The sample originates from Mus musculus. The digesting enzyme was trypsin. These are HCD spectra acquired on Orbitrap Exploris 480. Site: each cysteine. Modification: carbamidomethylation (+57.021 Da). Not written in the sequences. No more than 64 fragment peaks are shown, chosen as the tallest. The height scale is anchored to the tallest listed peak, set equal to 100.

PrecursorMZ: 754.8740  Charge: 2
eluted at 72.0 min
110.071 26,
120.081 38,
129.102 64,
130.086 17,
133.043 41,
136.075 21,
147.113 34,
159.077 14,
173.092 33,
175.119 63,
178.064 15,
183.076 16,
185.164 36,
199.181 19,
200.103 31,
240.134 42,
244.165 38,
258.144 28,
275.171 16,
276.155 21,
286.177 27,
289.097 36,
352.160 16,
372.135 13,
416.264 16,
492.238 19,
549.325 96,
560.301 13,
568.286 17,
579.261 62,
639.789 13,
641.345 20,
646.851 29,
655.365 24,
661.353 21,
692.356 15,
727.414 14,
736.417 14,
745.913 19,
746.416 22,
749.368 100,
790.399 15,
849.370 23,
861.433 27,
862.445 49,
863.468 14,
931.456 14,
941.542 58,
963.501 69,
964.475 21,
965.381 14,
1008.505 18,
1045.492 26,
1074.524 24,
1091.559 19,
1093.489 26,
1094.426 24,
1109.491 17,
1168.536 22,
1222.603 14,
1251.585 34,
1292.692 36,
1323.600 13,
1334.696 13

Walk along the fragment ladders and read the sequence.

The precursor's neutral mass is 1507.733 Da, given m/z 754.8740 and charge 2+.

y series, read from the C-terminus, beginning at water plus a proton (19.018):
y1 147.113: +128.095 = K
y2 276.155: +129.042 = E
y4 492.238: +216.083 = a gap consistent with D + T, or E + S
y5 579.261: +87.023 = S
y6 692.356: +113.095 = L/I
y7 749.368: +57.012 = G
y8 862.445: +113.077 = L/I
y9 963.501: +101.056 = T
y10 1091.559: +128.058 = Q
y11 1251.585: +160.026 = C(+57.02)
Between the last y ion and the whole peptide (MH+): 257.16 = a gap consistent with E + K, or R + T

From the N-terminus, the b series, with one proton (1.007) as its origin:
b2 159.077: +158.070 = a gap consistent with A + S, or G + T
b3 258.144: +99.067 = V

These steps get as far as {158.070}VCQTLGLS{216.083}EK, leaving the gaps open. Each L may be isoleucine.

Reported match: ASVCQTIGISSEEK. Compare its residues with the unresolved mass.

AS accounts for the 158.070 gap (calc. 158.069).
SE accounts for the 216.083 gap (calc. 216.075).
The peptide's calculated mass is 1507.719 Da.

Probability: 90%
Peak annotations: 129.102 is y1-H2O | 130.086 is y1-NH3 | 133.043 is C(cam) immonium | 147.113 is y1 | 159.077 is b2 | 240.134 is b3-H2O | 258.144 is b3 | 276.155 is y2 | 492.238 is y4 | 579.261 is y5 | 692.356 is y6 | 749.368 is y7 | 862.445 is y8 | 963.501 is y9 | 1074.524 is y10-NH3 | 1091.559 is y10 | 1251.585 is y11